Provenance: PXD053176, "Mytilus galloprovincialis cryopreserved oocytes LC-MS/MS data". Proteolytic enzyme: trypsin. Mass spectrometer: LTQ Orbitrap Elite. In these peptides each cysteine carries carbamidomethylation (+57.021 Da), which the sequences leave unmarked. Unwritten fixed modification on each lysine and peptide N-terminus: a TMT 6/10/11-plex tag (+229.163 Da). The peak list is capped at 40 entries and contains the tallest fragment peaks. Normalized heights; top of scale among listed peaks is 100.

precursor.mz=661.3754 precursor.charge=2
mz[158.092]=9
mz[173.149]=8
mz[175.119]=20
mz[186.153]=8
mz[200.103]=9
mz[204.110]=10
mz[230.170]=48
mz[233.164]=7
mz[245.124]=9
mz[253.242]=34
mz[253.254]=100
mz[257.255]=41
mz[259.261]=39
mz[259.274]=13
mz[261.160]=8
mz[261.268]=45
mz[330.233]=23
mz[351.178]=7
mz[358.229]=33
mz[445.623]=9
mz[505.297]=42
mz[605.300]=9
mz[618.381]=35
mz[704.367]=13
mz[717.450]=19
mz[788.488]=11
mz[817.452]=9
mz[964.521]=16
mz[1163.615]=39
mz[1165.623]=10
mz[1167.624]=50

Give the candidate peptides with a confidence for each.
  QFIVAQGSSR, firm

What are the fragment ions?
158.092 → y1-NH3
175.119 → y1
230.170 → intact tag
245.124 → y2-NH3
330.233 → a1
358.229 → b1
505.297 → b2
605.300 → y6
618.381 → b3
704.367 → y7
717.450 → b4
788.488 → b5
817.452 → y8
964.521 → y9